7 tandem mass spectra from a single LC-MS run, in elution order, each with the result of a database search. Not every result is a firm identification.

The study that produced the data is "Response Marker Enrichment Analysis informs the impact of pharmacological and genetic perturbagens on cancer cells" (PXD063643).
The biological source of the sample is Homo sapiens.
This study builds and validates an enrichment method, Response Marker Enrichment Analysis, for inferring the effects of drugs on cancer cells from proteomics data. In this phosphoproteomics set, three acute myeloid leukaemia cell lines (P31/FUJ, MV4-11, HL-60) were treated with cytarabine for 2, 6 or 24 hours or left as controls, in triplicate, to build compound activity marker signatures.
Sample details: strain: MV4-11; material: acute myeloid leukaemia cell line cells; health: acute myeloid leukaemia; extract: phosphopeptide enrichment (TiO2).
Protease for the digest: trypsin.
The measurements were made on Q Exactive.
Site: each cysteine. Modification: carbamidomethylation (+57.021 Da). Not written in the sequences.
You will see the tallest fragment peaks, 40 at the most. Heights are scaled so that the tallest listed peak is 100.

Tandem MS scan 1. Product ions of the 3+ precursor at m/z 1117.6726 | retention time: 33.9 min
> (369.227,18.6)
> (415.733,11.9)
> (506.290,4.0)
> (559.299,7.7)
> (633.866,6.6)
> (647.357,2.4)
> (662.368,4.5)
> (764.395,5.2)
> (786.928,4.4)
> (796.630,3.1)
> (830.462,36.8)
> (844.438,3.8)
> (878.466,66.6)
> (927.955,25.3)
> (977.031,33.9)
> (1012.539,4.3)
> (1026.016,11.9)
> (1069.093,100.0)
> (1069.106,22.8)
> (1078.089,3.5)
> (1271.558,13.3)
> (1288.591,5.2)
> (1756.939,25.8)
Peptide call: no peptide assigned

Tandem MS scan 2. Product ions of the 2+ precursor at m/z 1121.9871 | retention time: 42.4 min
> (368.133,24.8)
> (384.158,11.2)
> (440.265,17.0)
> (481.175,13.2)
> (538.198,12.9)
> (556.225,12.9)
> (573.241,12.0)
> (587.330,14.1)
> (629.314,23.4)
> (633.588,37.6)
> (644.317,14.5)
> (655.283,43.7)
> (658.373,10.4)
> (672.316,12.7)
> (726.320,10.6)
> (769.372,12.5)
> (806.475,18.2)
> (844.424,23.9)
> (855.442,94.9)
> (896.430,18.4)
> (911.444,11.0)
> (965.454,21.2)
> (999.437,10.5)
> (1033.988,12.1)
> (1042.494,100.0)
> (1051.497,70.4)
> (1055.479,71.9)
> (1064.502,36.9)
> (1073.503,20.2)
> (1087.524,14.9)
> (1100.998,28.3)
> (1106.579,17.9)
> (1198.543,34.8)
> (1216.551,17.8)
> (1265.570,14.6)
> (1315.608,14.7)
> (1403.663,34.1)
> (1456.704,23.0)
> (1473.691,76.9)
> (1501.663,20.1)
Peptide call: unidentified

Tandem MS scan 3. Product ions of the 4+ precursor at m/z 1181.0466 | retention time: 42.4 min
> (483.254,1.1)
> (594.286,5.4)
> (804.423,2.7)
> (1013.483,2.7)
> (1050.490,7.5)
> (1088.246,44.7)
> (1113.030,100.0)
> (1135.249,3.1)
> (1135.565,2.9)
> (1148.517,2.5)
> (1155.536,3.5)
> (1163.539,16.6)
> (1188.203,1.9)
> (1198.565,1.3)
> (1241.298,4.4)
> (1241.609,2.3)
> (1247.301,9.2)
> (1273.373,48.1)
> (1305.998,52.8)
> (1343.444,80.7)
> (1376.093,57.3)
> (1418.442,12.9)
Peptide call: unknown

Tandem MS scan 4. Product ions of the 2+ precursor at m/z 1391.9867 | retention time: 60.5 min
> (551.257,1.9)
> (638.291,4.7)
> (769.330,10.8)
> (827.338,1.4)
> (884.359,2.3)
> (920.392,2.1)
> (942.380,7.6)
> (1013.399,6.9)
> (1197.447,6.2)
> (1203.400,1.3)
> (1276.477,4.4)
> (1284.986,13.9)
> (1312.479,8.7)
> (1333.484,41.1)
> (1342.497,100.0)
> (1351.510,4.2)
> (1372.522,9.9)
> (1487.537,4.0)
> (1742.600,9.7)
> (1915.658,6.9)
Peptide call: unassigned

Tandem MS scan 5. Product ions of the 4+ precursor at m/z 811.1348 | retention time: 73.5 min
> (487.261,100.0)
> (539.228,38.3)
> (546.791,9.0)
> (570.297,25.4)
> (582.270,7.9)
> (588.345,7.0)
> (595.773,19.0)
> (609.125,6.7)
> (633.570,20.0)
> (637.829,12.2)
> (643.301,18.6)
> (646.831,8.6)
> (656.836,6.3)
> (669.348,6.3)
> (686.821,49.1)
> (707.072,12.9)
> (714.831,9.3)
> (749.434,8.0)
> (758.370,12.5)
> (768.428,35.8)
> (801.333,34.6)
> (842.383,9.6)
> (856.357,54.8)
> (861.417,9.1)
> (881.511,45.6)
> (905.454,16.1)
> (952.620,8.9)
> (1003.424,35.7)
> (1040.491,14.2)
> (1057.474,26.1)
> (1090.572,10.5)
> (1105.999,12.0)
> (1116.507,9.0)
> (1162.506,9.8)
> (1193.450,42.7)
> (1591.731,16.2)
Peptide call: no reliable match

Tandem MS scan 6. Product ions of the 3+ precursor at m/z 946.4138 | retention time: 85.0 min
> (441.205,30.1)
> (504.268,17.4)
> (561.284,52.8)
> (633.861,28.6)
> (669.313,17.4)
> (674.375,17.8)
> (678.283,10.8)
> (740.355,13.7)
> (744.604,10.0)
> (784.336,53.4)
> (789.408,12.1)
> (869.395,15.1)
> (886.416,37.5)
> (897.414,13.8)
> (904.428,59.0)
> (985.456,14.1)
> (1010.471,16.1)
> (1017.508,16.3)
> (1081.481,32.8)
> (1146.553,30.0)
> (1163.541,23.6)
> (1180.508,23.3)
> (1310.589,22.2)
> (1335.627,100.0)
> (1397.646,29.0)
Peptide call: unidentified

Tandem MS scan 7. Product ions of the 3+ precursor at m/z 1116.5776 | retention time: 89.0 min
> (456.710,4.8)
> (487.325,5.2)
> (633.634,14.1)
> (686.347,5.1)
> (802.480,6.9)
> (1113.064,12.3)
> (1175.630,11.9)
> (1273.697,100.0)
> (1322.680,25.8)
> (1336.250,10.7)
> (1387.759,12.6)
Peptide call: YTPQTLPVGELDAVS[+79.9663]PIVNETLQLSDALKR
ID confidence: 40%
Other contenders: YTPQTLPVGELDAVSPIVNET[+79.9663]LQLSDALKR (confidence 15%)
Localization is not certain.
Explained peaks under the best match: 1273.697 -> y11; 1322.680 -> y24++; 1387.759 -> y12; 1175.630 -> y22-H3PO4++; 802.480 -> y7; 686.347 -> b6-H2O